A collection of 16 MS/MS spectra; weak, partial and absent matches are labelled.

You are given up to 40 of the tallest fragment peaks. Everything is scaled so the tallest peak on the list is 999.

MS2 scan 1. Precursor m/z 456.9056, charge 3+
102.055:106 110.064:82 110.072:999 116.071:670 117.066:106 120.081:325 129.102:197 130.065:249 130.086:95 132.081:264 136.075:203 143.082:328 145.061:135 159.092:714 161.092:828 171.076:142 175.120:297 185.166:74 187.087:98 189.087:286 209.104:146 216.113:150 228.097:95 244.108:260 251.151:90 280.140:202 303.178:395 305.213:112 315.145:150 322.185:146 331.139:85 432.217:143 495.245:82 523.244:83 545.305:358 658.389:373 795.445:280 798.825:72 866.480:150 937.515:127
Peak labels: 175.120: y1 +R, 303.178: y2 +Q, 432.217: y3 +E, 545.305: y4 +I, 658.389: y5 +I, 795.445: y6 +H, 866.480: y7 +A, 937.515: y8 +A, 189.087: b2 +TS, 171.076: b2-H2O, 228.097: b3-H2O, 161.092: a2, 117.066: int SG-CO, 143.082: int AA, 145.061: int SG, 209.104: int AH, 216.113: int GW-CO, 244.108: int GW, 251.151: int HI, 280.140: int AAH, 315.145: int GWA, 322.185: int AHI, 331.139: int SGW, 102.055: Imm-E, 110.072: Imm-H, 159.092: Imm-W
Suggested sequence: TSGWAAHIIEQR (confident, 99%)
Chemical formula: C60H93N19O18
Precursor neutral mass: 1367.695 Da

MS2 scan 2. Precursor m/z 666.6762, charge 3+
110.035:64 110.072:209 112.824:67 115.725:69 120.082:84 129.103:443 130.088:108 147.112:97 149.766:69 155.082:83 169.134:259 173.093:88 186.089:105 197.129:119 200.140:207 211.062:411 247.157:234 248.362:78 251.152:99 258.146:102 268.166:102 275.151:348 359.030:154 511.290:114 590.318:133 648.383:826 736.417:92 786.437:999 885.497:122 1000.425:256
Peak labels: 147.112: y1 +K, 590.318: y5, 786.437: y7 +PV, 885.497: y8 +V, 1000.425: b10, 129.103: y1-H2O, 130.088: y1-NH3, 258.146: y2-H2O, 173.093: a2, 268.166: int PVA
Suggested sequence: EAQGDKDAANLVPVAKDEK (fairly confident, 90%)
Chemical formula: C84H140N24O32
Precursor neutral mass: 1997.007 Da

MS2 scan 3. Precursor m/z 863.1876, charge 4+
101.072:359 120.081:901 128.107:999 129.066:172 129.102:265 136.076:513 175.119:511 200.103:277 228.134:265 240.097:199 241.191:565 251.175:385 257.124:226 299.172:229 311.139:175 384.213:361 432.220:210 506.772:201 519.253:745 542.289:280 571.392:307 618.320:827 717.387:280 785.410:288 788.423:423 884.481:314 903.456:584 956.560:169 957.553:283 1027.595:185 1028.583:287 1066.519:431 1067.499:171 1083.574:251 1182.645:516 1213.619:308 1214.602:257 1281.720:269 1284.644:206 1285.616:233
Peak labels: 175.119: y1 +R, 432.220: y3 +QE, 519.253: y4 +S, 618.320: y5 +V, 717.387: y6 +V, 788.423: y7 +A, 903.456: y8 +D, 1066.519: y9 +Y, 1284.644: y11 +AF, 785.410: b9, 884.481: b10 +V, 506.772: b11++ +Q, 1083.574: b12 +A, 542.289: b12++, 1182.645: b13 +V, 1281.720: b14 +V, 384.213: b9-H2O++, 129.066: int AG, 200.103: int QA, 228.134: int VQ, 257.124: int QQ, 299.172: int VQA, 311.139: int FY, 101.072: Imm-Q, 120.081: Imm-F, 136.076: Imm-Y
Suggested sequence: KASAAAGEVVQAVVAQQSAAAEQAFYDAVVSQER (fairly confident, 90%)
Chemical formula: C148H237N43O52
Precursor neutral mass: 3448.721 Da

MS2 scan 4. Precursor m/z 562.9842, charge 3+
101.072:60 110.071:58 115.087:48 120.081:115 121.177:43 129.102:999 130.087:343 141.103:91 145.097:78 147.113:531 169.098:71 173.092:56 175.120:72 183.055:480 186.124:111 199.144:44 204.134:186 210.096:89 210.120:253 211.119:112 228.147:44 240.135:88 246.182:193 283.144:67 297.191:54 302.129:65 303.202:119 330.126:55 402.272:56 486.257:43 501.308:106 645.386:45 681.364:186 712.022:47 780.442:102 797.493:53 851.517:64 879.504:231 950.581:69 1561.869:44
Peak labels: 147.113: y1 +K, 204.134: y2 +G, 303.202: y3 +V, 402.272: y4 +V, 645.386: y7 +AAT, 486.257: b4, 129.102: y1-H2O, 130.087: y1-NH3, 186.124: y2-H2O, 240.135: b2-H2O
Suggested sequence: KELDGKGATAAAATVVGK (fairly confident, 90%)
Chemical formula: C72H127N21O25
Precursor neutral mass: 1685.931 Da

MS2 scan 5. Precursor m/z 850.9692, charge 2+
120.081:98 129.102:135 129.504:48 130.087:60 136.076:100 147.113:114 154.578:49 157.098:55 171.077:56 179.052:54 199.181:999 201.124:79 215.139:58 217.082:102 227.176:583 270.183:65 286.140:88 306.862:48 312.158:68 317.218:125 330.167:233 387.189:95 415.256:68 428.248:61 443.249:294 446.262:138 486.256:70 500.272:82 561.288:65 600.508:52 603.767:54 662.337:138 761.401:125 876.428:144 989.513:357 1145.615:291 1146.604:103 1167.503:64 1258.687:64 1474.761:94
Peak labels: 147.113: y1 +K, 317.218: y3 +GL, 446.262: y4 +E, 561.288: y5 +D, 662.337: y6 +T, 761.401: y7 +V, 876.428: y8 +D, 989.513: y9 +I, 1258.687: y12 +LGV, 1474.761: y14 +TD, 227.176: b2 +II, 443.249: b4 +TD, 129.102: y1-H2O, 130.087: y1-NH3, 428.248: y4-H2O, 486.256: y9-H2O++, 199.181: a2, 415.256: a4, 157.098: int GV, 201.124: int VT, 215.139: int IT, 217.082: int TD, 270.183: int LGV, 286.140: int DLG, 312.158: int ITD-H2O, 330.167: int ITD, 387.189: int TDLG
Suggested sequence: IITDLGVIDVTDEGLK (confident, 99%)
Chemical formula: C75H129N17O27
Precursor neutral mass: 1699.924 Da

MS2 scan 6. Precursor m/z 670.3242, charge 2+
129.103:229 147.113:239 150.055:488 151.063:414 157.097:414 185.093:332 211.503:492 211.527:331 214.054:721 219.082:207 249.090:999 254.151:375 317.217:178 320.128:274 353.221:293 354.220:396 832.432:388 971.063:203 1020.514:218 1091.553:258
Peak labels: 147.113: y1 +K, 832.432: y8, 1020.514: y10 +TS, 1091.553: y11 +A, 249.090: b2 +TM(ox), 320.128: b3 +A, 129.103: y1-H2O, 185.093: b2-CH4SO
Suggested sequence: TM(ox)ATSPESTALSK (fairly confident, 90%)
Chemical formula: C54H94N14O23S
Precursor neutral mass: 1338.634 Da

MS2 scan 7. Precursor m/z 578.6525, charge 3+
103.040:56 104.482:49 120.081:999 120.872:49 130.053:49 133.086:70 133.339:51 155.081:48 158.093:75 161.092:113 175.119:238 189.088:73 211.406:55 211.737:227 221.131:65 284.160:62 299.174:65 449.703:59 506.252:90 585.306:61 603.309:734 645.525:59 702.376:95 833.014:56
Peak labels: 175.119: y1 +R, 506.252: y4 +TTE, 603.309: y5 +P, 702.376: y6 +V, 189.088: b2 +TS, 158.093: y1-NH3, 585.306: y5-H2O, 284.160: b3-H2O, 161.092: a2, 299.174: int LNA, 120.081: Imm-F
Suggested sequence: TSLLNALATFVPTTER (fairly confident, 90%)
Chemical formula: C77H128N20O25
Precursor neutral mass: 1732.936 Da

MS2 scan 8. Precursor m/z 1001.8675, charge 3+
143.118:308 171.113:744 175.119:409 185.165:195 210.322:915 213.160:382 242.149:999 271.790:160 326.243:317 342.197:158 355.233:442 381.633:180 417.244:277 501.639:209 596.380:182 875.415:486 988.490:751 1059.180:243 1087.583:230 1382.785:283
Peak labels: 175.119: y1 +R, 417.244: y3 +EL, 875.415: y8, 988.490: y9 +L, 1087.583: y10 +V, 171.113: b2 +AV, 242.149: b3 +A, 355.233: b4 +L, 596.380: b6 +LQ, 1382.785: b13, 143.118: a2, 185.165: int VL-CO, 213.160: int VL
Suggested sequence: AVALLQGAERPYIYTGGGVVLANASDELR (fairly confident, 90%)
Chemical formula: C133H215N37O42
Precursor neutral mass: 3002.581 Da

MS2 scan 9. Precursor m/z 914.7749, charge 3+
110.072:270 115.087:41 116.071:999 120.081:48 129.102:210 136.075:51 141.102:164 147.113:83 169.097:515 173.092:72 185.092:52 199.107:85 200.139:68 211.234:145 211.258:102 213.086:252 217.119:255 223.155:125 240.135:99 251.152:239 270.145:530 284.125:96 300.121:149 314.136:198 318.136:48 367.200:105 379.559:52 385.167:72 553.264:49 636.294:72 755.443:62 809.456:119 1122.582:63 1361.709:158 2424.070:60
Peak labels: 116.071: y1 +P, 217.119: y2 +T, 200.139: b2 +AK, 809.456: b9, 1122.582: b12 +PDT, 1361.709: b15 +PAA, 199.107: y2-H2O, 270.145: y3-H2O, 367.200: y4-H2O, 141.102: int PA-CO, 169.097: int PA, 173.092: int AT, 185.092: int SP, 213.086: int PD, 240.135: int PAA, 284.125: int APD, 300.121: int PDS, 314.136: int TPD, 553.264: int PAATPD
Suggested sequence: AKPATPAATPDTPAAPDATPDSPDTPATP (tentative, 60%)
Precursor neutral mass: 2741.303 Da

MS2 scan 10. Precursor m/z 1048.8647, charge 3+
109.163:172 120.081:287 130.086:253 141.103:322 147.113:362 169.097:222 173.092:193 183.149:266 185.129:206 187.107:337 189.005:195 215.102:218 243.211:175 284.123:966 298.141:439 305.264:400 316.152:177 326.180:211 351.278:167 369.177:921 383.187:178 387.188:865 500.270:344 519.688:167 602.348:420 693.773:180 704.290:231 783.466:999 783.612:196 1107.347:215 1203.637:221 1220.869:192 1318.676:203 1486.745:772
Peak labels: 147.113: y1 +K, 783.466: y8, 1203.637: y12, 1318.676: y13 +D, 1486.745: y15 +PA, 215.102: b2 +DV, 316.152: b3 +T, 387.188: b4 +A, 500.270: b5 +I, 130.086: y1-NH3, 298.141: b3-H2O, 369.177: b4-H2O, 187.107: a2, 141.103: int PA-CO, 169.097: int PA, 173.092: int TA, 185.129: int AI, 284.123: int PAD, 120.081: Imm-F
Suggested sequence: DVTAIAGPSSEGM(ox)LVTLPADFSADPANAALVK (fairly confident, 90%)
Chemical formula: C137H222N34O48S
Precursor neutral mass: 3143.572 Da

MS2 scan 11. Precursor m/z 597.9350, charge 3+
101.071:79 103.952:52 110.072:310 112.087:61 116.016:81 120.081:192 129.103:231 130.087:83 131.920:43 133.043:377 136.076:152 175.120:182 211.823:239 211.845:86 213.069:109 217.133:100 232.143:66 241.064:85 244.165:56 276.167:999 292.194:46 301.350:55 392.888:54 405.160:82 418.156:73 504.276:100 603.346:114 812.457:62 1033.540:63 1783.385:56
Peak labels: 175.120: y1 +R, 276.167: y2 +T, 504.276: y4 +LD, 603.346: y5 +V, 1033.540: y9, 405.160: b3 +C(cam)PF, 133.043: a1, 101.071: Imm-Q, 110.072: Imm-H, 112.087: Imm-R-NH3, 120.081: Imm-F
Suggested sequence: C(cam)PFC(cam)GHSNTQVLDTR (fairly confident, 90%)
Chemical formula: C73H114N24O25S2
Precursor neutral mass: 1790.783 Da

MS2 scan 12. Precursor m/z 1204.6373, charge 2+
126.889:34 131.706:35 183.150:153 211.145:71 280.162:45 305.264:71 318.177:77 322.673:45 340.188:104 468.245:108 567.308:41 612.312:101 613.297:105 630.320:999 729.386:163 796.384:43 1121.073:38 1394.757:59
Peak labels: 318.177: y3 +NGK, 630.320: y7, 729.386: y8 +V, 1394.757: y15, 612.312: y7-H2O, 613.297: y7-NH3, 280.162: b3-H2O, 183.150: int PI-CO, 211.145: int PI, 340.188: int PIE, 468.245: int PIEQ
Suggested sequence: LSPIEQSSTAGPVDVVVVPGSANGK (tentative, 60%)
Precursor neutral mass: 2407.260 Da

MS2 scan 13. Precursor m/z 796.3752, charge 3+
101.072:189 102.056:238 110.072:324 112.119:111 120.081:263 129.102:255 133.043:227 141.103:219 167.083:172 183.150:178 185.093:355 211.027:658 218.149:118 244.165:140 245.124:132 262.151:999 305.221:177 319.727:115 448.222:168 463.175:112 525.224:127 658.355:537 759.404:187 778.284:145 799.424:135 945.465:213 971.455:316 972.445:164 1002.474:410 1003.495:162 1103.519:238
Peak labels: 262.151: y2 +SR, 448.222: y4 +AD, 658.355: y6 +PI, 759.404: y7 +T, 945.465: y9 +GE, 1002.474: y10 +G, 1103.519: y11 +T, 971.455: b7, 245.124: y2-NH3, 167.083: int PS-H2O, 185.093: int PS, 525.224: int HC(cam)VQ, 101.072: Imm-Q, 102.056: Imm-E, 110.072: Imm-H, 120.081: Imm-F, 133.043: Imm-C(cam)
Suggested sequence: IWFHC(cam)VQPSETGGETPIADSR (fairly confident, 90%)
Chemical formula: C104H155N29O34S
Precursor neutral mass: 2386.104 Da

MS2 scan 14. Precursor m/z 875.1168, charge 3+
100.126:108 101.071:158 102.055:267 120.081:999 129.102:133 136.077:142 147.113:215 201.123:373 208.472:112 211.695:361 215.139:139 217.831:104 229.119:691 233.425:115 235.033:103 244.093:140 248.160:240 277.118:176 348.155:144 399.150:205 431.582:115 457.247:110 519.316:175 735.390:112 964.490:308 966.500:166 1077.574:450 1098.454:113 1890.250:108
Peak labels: 147.113: y1 +K, 248.160: y2 +T, 519.316: y5 +ASL, 735.390: y7 +TD, 964.490: y9 +TQ, 1077.574: y10 +L, 229.119: b2 +VE, 129.102: y1-H2O, 201.123: a2, 215.139: int LT, 244.093: int QD, 277.118: int FE, 348.155: int FEA, 101.071: Imm-Q, 102.055: Imm-E, 120.081: Imm-F
Suggested sequence: VELDSLSVQDFEAILTQTDASLTK (fairly confident, 90%)
Chemical formula: C114H187N27O43
Precursor neutral mass: 2622.329 Da

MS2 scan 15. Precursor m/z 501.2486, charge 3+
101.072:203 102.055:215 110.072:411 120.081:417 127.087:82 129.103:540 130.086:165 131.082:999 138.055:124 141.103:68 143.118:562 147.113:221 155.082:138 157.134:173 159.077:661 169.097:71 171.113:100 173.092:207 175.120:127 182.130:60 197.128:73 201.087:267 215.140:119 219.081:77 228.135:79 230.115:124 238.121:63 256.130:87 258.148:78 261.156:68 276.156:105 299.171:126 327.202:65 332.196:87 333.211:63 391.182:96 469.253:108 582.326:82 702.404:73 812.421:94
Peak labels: 147.113: y1 +K, 261.156: y3 +GG, 131.082: y3++, 332.196: y4 +A, 469.253: y5 +H, 812.421: y8 +TEL, 159.077: b2 +SA, 230.115: b3 +A, 129.103: y1-H2O, 130.086: y1-NH3, 173.092: int AE-CO, 201.087: int AE, 219.081: int AM(ox), 102.055: Imm-E, 110.072: Imm-H
Suggested sequence: SAAEIAM(ox)TELHAGGK (confident, 99%)
Chemical formula: C62H104N18O23S
Precursor neutral mass: 1500.724 Da

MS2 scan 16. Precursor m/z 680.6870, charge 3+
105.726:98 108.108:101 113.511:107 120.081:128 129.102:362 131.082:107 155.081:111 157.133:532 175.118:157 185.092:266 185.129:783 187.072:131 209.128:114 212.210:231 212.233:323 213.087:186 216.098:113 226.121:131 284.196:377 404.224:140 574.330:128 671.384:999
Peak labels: 175.118: y1 +R, 404.224: y4 +ASA, 574.330: y6 +GL, 671.384: y7 +P, 185.129: b2 +AL, 284.196: b3 +V, 157.133: a2, 155.081: int PG, 187.072: int GE, 216.098: int NT
Suggested sequence: ALVVNTGNANAGTGEPGLASAR (fairly confident, 90%)
Chemical formula: C84H142N28O31
Precursor neutral mass: 2039.039 Da

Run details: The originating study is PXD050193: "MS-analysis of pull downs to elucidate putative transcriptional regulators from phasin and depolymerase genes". organism=Cupriavidus necator H16. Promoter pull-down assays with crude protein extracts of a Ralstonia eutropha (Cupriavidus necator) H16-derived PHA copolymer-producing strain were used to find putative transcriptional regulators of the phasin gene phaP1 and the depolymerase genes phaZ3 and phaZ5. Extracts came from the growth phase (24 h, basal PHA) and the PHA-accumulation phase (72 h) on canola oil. Enzyme: trypsin. Acquired on Q Exactive HF. Fragment peaks have been charge-reduced to 1+ wherever their charge could be determined.